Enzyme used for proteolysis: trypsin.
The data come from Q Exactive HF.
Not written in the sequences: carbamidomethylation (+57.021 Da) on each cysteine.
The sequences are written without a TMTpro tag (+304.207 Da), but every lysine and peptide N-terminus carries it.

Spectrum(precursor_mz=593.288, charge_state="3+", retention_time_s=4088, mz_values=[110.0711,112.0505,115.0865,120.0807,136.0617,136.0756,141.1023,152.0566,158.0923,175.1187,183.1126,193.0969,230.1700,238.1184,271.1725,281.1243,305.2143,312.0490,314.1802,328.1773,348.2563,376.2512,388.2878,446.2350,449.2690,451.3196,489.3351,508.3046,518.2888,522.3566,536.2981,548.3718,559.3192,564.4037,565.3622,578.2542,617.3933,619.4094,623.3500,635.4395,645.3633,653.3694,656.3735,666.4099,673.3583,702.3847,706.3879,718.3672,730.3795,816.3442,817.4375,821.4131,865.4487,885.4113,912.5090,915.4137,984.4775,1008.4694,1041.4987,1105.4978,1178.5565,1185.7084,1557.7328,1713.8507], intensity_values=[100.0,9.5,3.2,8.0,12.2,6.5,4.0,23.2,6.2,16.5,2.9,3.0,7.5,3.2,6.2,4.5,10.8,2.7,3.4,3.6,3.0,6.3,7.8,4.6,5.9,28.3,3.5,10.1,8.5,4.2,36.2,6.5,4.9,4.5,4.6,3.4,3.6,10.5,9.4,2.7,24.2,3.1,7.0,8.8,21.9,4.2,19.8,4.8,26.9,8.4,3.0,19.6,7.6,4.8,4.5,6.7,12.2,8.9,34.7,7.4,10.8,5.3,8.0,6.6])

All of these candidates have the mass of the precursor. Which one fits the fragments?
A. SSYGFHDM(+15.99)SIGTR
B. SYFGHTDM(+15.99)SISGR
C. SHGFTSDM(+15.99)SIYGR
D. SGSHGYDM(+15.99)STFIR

Best fit: D
Per candidate, the matched b and y ions number 1 for A, 2 for B, 1 for C and 10 for D.

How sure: 0.99
Fragment annotation: 175.1187 [y(1)] | 623.3500 [y(5)] | 885.4113 [y(7)] | 1105.4978 [y(9)] | 449.2690 [b(2)] | 536.2981 [b(3)] | 673.3583 [b(4)] | 730.3795 [b(5)] | 1008.4694 [b(7)] | 578.2542 [b(8)++] | 158.0923 [y(1)-NH3] | 271.1725 [y(2)-NH3] | 706.3879 [y(6)-CH4SO] | 821.4131 [y(7)-CH4SO] | 984.4775 [y(8)-CH4SO] | 1041.4987 [y(9)-CH4SO] | 1178.5565 [y(10)-CH4SO] | 518.2888 [b(3)-H2O] | 328.1773 [b(4)-H2O++] | 508.3046 [a(3)] | 645.3633 [a(4)] | 702.3847 [a(5)] | 110.0711 [immonium H] | 120.0807 [immonium F] | 136.0756 [immonium Y] | 305.2143 [intact tag]